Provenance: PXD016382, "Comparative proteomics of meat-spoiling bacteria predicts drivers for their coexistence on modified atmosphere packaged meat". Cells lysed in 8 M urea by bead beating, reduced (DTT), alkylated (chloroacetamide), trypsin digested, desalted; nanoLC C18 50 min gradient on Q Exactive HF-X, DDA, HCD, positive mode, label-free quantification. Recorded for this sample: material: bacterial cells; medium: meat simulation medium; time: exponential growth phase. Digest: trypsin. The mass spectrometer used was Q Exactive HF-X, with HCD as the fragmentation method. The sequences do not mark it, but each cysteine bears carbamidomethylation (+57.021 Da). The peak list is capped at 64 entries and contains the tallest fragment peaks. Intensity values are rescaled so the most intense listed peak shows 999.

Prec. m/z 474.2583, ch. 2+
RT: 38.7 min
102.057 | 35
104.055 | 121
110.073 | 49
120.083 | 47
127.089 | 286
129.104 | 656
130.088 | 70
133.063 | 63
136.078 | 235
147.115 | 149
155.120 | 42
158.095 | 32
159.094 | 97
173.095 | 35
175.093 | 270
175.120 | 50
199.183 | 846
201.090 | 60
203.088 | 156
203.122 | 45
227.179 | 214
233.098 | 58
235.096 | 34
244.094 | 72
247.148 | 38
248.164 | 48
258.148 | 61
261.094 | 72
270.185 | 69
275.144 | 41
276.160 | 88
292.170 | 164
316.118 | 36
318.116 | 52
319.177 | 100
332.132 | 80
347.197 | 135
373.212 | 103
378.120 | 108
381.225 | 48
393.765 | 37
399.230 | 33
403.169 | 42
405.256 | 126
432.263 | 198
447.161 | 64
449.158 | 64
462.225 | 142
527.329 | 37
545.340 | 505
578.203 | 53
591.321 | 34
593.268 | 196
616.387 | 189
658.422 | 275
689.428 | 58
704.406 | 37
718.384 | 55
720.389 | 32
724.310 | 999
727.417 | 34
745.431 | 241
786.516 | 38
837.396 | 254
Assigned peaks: 175.120 = y1 +R | 319.177 = y3 +SG | 432.263 = y4 +I | 616.387 = y6 +AI | 745.431 = y7 +E | 203.088 = b2 +AM | 332.132 = b3 +E | 403.169 = b4 +A | 158.095 = y1-NH3 | 727.417 = y7-H2O | 175.093 = a2 | 258.148 = int. ISG | 102.057 = immonium E | 104.055 = immonium M
Plausible peptides:
  AMEAIISGR [0.99]
Modified residues: none; Elemental formula: C39H70N12O13S; Calculated monoisotopic mass: 946.4906 Da; Intensity explained: 18%